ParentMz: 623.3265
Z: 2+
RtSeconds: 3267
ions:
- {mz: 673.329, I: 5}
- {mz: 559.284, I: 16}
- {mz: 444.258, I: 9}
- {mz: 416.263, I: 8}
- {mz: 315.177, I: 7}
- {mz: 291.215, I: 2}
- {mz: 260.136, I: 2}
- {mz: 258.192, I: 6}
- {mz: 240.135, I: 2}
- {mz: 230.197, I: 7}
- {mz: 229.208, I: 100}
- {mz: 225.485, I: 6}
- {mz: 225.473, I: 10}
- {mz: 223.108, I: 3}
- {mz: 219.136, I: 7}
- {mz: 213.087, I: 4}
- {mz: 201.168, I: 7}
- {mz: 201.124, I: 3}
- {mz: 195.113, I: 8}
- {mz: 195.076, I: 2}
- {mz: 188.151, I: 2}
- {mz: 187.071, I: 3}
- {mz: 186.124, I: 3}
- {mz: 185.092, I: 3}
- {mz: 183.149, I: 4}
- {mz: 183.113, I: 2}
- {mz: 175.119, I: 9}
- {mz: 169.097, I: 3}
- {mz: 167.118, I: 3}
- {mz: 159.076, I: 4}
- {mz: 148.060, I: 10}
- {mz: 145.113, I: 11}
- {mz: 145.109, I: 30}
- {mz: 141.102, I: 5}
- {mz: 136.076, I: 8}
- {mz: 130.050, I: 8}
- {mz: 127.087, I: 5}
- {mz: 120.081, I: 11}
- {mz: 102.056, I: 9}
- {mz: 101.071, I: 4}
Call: (itraq4)-LGEDNINVVE (prob. 99%)
Calculated mass: 1244.6370 Da | Intensity explained: 31% | From protein: Serine protease 1 (PRSS1, P00760) | Neutral mass: 1244.638 Da | Cleavage: one end was not made by the enzyme
Fragment assignments: imm(E) at 102.06; y1-H2O at 130.05; whole tag at 145.11; y1 at 148.06; a1 at 230.20; b1 at 258.19; a3 at 416.26; b3 at 444.26; b4 at 559.28; b5 at 673.33

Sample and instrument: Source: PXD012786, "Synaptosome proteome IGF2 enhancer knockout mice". Organism(s): Mus musculus. Recorded for this sample: strain: 129S1 background; material: striatal synaptosomes; itraq channels: wild type and Igf2 enhancer knockout striatum pools. Protein digestion was performed with trypsin. Instrument for these spectra: Q Exactive.